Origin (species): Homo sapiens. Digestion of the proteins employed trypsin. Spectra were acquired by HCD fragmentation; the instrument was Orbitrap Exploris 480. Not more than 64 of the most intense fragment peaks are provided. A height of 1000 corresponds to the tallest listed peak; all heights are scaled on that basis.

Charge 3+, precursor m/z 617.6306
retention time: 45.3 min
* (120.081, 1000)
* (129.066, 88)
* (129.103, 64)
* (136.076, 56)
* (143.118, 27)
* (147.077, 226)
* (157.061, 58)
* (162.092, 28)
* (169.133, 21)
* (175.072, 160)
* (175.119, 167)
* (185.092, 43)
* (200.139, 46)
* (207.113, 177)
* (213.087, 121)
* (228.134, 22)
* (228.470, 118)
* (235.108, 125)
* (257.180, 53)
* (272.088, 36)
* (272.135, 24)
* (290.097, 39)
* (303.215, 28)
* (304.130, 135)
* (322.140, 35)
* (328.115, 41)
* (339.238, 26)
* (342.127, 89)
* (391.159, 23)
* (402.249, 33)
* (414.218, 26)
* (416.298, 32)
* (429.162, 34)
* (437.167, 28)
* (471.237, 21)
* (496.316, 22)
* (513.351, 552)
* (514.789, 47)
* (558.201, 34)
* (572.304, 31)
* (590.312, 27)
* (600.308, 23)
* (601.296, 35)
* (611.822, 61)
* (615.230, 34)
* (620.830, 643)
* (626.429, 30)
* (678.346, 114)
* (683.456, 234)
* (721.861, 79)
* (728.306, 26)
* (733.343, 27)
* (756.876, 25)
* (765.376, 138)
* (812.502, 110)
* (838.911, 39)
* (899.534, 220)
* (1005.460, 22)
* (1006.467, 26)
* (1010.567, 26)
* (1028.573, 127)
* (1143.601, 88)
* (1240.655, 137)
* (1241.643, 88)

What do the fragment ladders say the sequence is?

The precursor ion at m/z 617.6306 carries charge 3+, so its neutral mass is 1849.870 Da.

From a start of water plus a proton (19.018), the y ions read from the C-terminal end:
y1 175.119: +156.101 = R
y2 303.215: +128.096 = K
y3 416.298: +113.083 = L/I
y4 513.351: +97.053 = P
y5 626.429: +113.078 = L/I
y6 683.456: +57.027 = G
y7 812.502: +129.046 = E
y8 899.534: +87.032 = S
y9 1028.573: +129.039 = E
y10 1143.601: +115.028 = D
y11 1240.655: +97.054 = P
The whole peptide (MH+) lies 610.22 above the last y ion, matching a stretch of undetermined residues

We read the b series from the N-terminus, starting from a proton (1.007):
b2 175.072: +174.065 = possibly A + C, or S + S
b3 322.140: +147.068 = F

b 322.140 plus y 1240.655 differs from the neutral mass plus two protons by 289.09 = possibly C + W

The steps fix {174.065}F{289.09}PDESEGLPLKR, where a mass stands for residues that they leave open. L is written for L/I.

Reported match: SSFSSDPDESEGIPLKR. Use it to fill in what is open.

Gap 174.065 -> SS (174.064)
Gap 289.09 -> SSD (289.091)
Peptide mass: 1849.869 Da (calculated).

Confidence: 0.99
Peaks accounted for:
- 175.119: y(1)+
- 303.215: y(2)+
- 416.298: y(3)+
- 513.351: y(4)+
- 257.180: y(4)++
- 626.429: y(5)+
- 683.456: y(6)+
- 812.502: y(7)+
- 899.534: y(8)+
- 1028.573: y(9)+
- 514.789: y(9)++
- 1143.601: y(10)+
- 572.304: y(10)++
- 1240.655: y(11)+
- 620.830: y(11)++
- 678.346: y(12)++
- 721.861: y(13)++
- 765.376: y(14)++
- 838.911: y(15)++
- 175.072: b(2)+
- 322.140: b(3)+
- 200.139: y(3)-NH3++
- 1010.567: y(9)-H2O+
- 611.822: y(11)-H2O++
- 157.061: b(2)-H2O+
- 304.130: b(3)-H2O+
- 391.159: b(4)-H2O+
- 147.077: a(2)+
- 185.092: int. DP-CO
- 207.113: int. SF-CO
- 213.087: int. DP
- 235.108: int. SF
- 272.088: int. SSD-H2O
- 290.097: int. SSD
- 328.115: int. DPD
- 339.238: int. PLK
- 342.127: int. PDE
- 429.162: int. PDES
- 437.167: int. FSSD
- 558.201: int. PDESE
- 615.230: int. PDESEG
- 120.081: immonium F